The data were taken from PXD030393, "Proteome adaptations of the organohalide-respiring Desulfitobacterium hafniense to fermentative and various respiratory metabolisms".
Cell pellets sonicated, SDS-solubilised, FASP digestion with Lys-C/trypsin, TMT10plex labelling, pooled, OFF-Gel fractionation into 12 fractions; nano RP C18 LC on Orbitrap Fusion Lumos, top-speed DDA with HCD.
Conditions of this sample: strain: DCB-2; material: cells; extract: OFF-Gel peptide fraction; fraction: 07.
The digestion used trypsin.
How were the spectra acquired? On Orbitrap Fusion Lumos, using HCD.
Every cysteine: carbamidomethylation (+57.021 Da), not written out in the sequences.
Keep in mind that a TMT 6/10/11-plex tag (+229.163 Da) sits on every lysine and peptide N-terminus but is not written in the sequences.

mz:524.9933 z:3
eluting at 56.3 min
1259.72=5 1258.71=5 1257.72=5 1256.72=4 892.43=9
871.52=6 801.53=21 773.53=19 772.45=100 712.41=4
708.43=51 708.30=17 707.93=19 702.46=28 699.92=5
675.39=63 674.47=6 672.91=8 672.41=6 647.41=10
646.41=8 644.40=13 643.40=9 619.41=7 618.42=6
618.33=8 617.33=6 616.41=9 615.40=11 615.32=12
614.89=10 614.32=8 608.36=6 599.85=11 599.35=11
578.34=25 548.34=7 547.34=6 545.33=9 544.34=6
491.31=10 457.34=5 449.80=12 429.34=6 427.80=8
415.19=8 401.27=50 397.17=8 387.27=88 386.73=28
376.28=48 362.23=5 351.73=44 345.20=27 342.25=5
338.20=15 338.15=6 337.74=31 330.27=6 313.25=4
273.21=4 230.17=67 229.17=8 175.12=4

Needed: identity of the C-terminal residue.
K = lysine.

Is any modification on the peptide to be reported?
None to report.

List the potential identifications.
DKVPPSDK
Reliability: high, 99%

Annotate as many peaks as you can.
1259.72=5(?) 1258.71=5(?) 1257.72=5(?) 1256.72=4(?) 892.43=9(?)
871.52=6(y6) 801.53=21(b3) 773.53=19(a3) 772.45=100(y5) 712.41=4(?)
708.43=51(?) 708.30=17(?) 707.93=19(?) 702.46=28(b2) 699.92=5(?)
675.39=63(y4) 674.47=6(a2) 672.91=8(?) 672.41=6(?) 647.41=10(?)
646.41=8(?) 644.40=13(?) 643.40=9(?) 619.41=7(?) 618.42=6(?)
618.33=8(?) 617.33=6(?) 616.41=9(?) 615.40=11(y7²⁺ 13C) 615.32=12(?)
614.89=10(y7²⁺) 614.32=8(?) 608.36=6(?) 599.85=11(b7²⁺ 13C) 599.35=11(b7²⁺)
578.34=25(y3) 548.34=7(?) 547.34=6(?) 545.33=9(?) 544.34=6(?)
491.31=10(y2) 457.34=5(int. KV) 449.80=12(b4²⁺) 429.34=6(int. KV-CO) 427.80=8(?)
415.19=8(?) 401.27=50(b3²⁺) 397.17=8(int. PPSD) 387.27=88(?) 386.73=28(y5²⁺)
376.28=48(y1) 362.23=5(?) 351.73=44(b2²⁺) 345.20=27(b1) 342.25=5(?)
338.20=15(y4²⁺) 338.15=6(?) 337.74=31(?) 330.27=6(?) 313.25=4(?)
273.21=4(?) 230.17=67(intact tag) 229.17=8(?) 175.12=4(?)

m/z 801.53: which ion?
The peak at m/z 801.53 belongs to b3, i.e. the first 3 residues (DKV), charge 1+.

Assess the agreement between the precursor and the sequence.
The calculated m/z comes out at 524.9903, for an error of +5.7 ppm.

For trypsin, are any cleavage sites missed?
After K2; 1 in total.

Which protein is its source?
Ni/Fe-hydrogenase, b-type cytochrome subunit (Dhaf_2741, B8FWF5), residues 194 to 201.